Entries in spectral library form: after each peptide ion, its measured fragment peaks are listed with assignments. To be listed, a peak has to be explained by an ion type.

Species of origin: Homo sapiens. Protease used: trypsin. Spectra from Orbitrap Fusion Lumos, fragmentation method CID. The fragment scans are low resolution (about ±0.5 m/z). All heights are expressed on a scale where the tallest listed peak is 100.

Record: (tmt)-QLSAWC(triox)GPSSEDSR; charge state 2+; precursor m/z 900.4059
peak 815.5 / 100 "b(5)"
peak 834.4 / 85 "y(8)"
peak 985.4 / 74 "y(9)"
peak 777.3 / 54 "y(7)"
peak 471.3 / 46 "b(2)"
peak 1329.5 / 44 "y(12)"
peak 1023.5 / 38 "b(7)"
peak 1171.5 / 37 "y(10)"
peak 629.3 / 33 "b(4)"
peak 358.2 / 27 "b(1)"
peak 966.4 / 22 "b(6)"
peak 558.4 / 21 "b(3)"
peak 1242.5 / 19 "y(11)"
peak 891.5 / 17 "p-H2O^2+"
peak 593.3 / 16 "y(5)"
peak 1442.6 / 15 "y(13)"
peak 835.4 / 13 "y(8) 13C"
peak 377.2 / 11 "y(3)"
peak 816.5 / 10 "b(5) 13C"
peak 506.3 / 9 "y(4)"
peak 1405.6 / 9 "b(11)-H2O"
peak 1207.7 / 6 "b(9)"
peak 1311.5 / 5 "y(12)-H2O"
peak 1625.8 / 5 "b(13)"
peak 1005.4 / 5 "b(7)-H2O"
peak 759.3 / 5 "y(7)-H2O"
peak 778.3 / 4 "y(7) 13C"
peak 1538.7 / 4 "b(12)"
peak 1189.5 / 4 "b(9)-H2O"
peak 1243.6 / 4 "y(11) 13C"
peak 797.6 / 4 "b(5)-H2O"
peak 330.2 / 3 "a(1)"
peak 575.3 / 3 "y(5)-H2O"
Confidence: 0.90

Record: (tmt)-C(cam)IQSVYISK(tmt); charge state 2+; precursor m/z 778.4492
peak 739.5 / 100 "y(4)"
peak 925.6 / 81 "y(6)"
peak 1053.6 / 75 "y(7)"
peak 1093.6 / 64 "b(7)"
peak 980.5 / 63 "b(6)"
peak 463.4 / 61 "y(2)"
peak 817.5 / 59 "b(5)"
peak 718.4 / 57 "b(4)"
peak 390.2 / 56 "b(1)"
peak 769.5 / 48 "p-H2O^2+"
peak 1166.7 / 41 "y(8)"
peak 838.6 / 37 "y(5)"
peak 631.3 / 36 "b(3)"
peak 576.4 / 33 "y(3)"
peak 376.3 / 28 "y(1)"
peak 503.3 / 26 "b(2)"
peak 1180.7 / 25 "b(8)"
peak 799.4 / 23 "b(5)-H2O"
peak 362.3 / 14 "a(1)"
peak 475.4 / 12 "a(2)"
peak 1036.7 / 11 "y(7)-NH3"
peak 740.5 / 10 "y(4) 13C"
peak 926.7 / 8 "y(6) 13C"
peak 1054.5 / 7 "y(7) 13C"
peak 952.5 / 6 "a(6)"
peak 632.2 / 6 "b(3) 13C"
peak 789.4 / 6 "a(5)"
peak 981.6 / 5 "b(6) 13C"
peak 1065.6 / 5 "a(7)"
peak 1035.7 / 4 "y(7)-H2O"
peak 1162.6 / 4 "b(8)-H2O"
peak 464.4 / 3 "y(2) 13C"
peak 558.5 / 3 "y(3)-H2O"
Confidence: 0.99

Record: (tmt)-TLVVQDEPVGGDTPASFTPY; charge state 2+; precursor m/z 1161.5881
peak 1211.6 / 100 "y(12)"
peak 1210.7 / 84 "b(9)"
peak 1112.5 / 70 "y(11)"
peak 1014.5 / 62 "b(7)"
peak 1540.8 / 48 "b(13)"
peak 782.4 / 37 "y(7)"
peak 1308.6 / 33 "y(13)"
peak 380.2 / 32 "y(3)"
peak 642.4 / 23 "b(4)"
peak 1439.7 / 23 "b(12)"
peak 1440.8 / 23 "b(12) 13C"
peak 543.3 / 21 "b(3)"
peak 770.6 / 21 "b(5)"
peak 1267.7 / 16 "b(10)"
peak 1708.8 / 16 "b(15)"
peak 885.5 / 16 "b(6)"
peak 1942.9 / 13 "b(17)"
peak 1212.6 / 12 "y(12) 13C"
peak 1094.5 / 11 "y(11)-H2O or b(8)-NH3"
peak 886.4 / 10 "b(6) 13C"
peak 883.4 / 10 "y(8)"
peak 1680.8 / 9 "y(16)"
peak 764.4 / 8 "y(7)-H2O"
peak 1055.4 / 8 "y(10)"
peak 643.4 / 8 "b(4) 13C"
peak 1523.7 / 7 "b(13)-NH3"
peak 1324.7 / 7 "b(11)"
peak 444.3 / 6 "b(2)"
peak 1437.6 / 5 "y(14)"
peak 381.1 / 5 "y(3) 13C"
peak 544.5 / 5 "b(3) 13C"
Confidence: 0.99

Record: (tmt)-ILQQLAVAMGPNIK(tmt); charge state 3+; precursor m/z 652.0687
peak 534.0 / 100 "b(8)^2+"
peak 628.0 / 77 "b(10)^2+"
peak 700.5 / 58 "y(4)"
peak 757.5 / 51 "y(5)"
peak 790.1 / 46 "b(13)^2+"
peak 498.4 / 45 "b(7)^2+"
peak 599.4 / 32 "b(9)^2+"
peak 376.3 / 20 "y(1)"
peak 350.7 / 17 "y(4)^2+"
peak 448.8 / 17 "b(6)^2+"
peak 888.5 / 14 "y(6)"
peak 1254.7 / 10 "b(10)"
peak 444.7 / 9 "y(6)^2+"
peak 1066.7 / 8 "b(8)"
peak 701.5 / 7 "y(4) 13C"
peak 896.5 / 7 "b(6)"
peak 379.2 / 7 "y(5)^2+"
peak 758.5 / 7 "y(5) 13C"
peak 489.4 / 6 "y(2)"
peak 1197.8 / 6 "b(9)"
peak 995.7 / 6 "b(7)"
peak 724.4 / 6 "b(12)-H2O^2+"
peak 959.6 / 5 "y(7)"
peak 413.3 / 4 "b(5)^2+"
peak 480.3 / 4 "y(7)^2+"
peak 683.4 / 3 "y(4)-NH3"
peak 740.4 / 3 "y(5)-NH3"
peak 603.5 / 3 "y(3)"
peak 1255.7 / 3 "b(10) 13C"
peak 529.8 / 2 "y(8)^2+"
peak 712.5 / 2 "b(4)"
peak 889.5 / 2 "y(6) 13C"
peak 1067.7 / 2 "b(8) 13C"
peak 377.3 / 1 "y(1) 13C"
peak 1198.7 / 1 "b(9) 13C"
peak 1058.6 / 1 "y(8)"
peak 996.7 / 1 "b(7) 13C"
Confidence: 0.99

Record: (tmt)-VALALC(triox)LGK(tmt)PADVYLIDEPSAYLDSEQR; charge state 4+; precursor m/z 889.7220
peak 688.7 / 100 "b(9)^2+"
peak 1091.4 / 91 "y(19)^2+"
peak 1165.5 / 81 "y(10)"
peak 583.4 / 79 "y(10)^2+"
peak 1017.5 / 77 "b(15)^2+"
peak 1375.8 / 72 "b(9)"
peak 961.6 / 49 "b(7)"
peak 1166.5 / 49 "y(10) 13C"
peak 910.5 / 47 "y(7)"
peak 1376.9 / 44 "b(9) 13C"
peak 879.7 / 41 "b(13)^2+"
peak 634.3 / 40 "y(5)"
peak 1074.3 / 36 "b(16)^2+"
peak 747.3 / 32 "y(6)"
peak 697.6 / 31 "b(5)"
peak 960.9 / 31 "b(14)^2+"
peak 848.5 / 30 "b(6)"
peak 830.0 / 25 "b(12)^2+"
peak 1196.6 / 24 "b(18)^2+"
peak 981.5 / 22 "y(8)"
peak 635.2 / 18 "y(5) 13C"
peak 962.5 / 15 "b(7) 13C"
peak 513.4 / 15 "b(3)"
peak 519.2 / 13 "y(4)"
peak 849.6 / 12 "b(6) 13C"
peak 911.4 / 12 "y(7) 13C"
peak 1294.5 / 12 "y(11)"
peak 818.5 / 12 "y(14)^2+"
peak 329.2 / 11 "b(1)"
Confidence: 0.90